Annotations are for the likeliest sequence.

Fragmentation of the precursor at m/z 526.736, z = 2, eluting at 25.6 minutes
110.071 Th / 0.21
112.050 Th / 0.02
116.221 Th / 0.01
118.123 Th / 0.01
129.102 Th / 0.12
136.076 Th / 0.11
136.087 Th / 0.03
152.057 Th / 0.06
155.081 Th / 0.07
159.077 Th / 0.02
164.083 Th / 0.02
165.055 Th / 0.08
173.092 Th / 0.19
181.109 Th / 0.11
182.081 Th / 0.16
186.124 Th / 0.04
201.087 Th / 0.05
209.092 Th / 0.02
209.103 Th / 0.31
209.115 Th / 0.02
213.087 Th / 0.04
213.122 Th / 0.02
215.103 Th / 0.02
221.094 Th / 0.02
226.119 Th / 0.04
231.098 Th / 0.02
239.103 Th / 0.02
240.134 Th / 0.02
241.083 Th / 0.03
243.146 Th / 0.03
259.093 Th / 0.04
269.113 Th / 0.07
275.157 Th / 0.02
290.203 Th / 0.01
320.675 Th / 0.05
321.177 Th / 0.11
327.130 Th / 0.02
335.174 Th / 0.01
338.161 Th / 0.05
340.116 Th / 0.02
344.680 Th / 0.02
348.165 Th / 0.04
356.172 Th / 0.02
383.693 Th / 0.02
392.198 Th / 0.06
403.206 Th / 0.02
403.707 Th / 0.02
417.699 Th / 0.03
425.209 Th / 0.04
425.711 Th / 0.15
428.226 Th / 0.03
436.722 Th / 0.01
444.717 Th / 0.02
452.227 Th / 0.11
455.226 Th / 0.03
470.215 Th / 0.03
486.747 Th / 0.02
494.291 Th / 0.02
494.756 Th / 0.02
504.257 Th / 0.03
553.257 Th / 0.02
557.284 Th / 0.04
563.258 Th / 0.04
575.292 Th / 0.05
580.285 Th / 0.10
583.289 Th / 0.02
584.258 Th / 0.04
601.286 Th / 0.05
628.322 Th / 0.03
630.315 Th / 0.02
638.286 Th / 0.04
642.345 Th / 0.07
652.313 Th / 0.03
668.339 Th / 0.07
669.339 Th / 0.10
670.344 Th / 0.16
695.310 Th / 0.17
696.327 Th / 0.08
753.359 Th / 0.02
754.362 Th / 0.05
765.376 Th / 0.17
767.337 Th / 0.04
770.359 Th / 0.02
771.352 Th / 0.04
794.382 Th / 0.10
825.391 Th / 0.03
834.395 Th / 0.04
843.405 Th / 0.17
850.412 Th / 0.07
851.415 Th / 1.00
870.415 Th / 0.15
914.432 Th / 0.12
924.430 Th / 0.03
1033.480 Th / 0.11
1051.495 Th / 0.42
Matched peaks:
182.081 y(1) +Y
239.103 y(2) +G
452.227 y(4) +GR
580.285 y(5) +Q
695.310 y(6) +D
794.382 y(7) +V
259.093 b(2) +EE
221.094 y(2)-H2O
563.258 y(5)-NH3
241.083 b(2)-H2O
231.098 a(2)
136.076 immonium Y
Leading candidate: EEVDQGRGY
Match confidence: 90%
Modified residues: none
Backbone bonds with an ion: 6 of 8

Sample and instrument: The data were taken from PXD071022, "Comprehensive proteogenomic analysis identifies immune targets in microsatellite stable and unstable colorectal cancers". organism=Homo sapiens. Recorded for this sample: material: primary tumor tissue (sigmoid colon); clinical group: colon adenocarcinoma; extract: HLA class I peptides (W6/32 immunoprecipitation). Enzyme field: none; sample not digested. Data were collected on Orbitrap Ascend.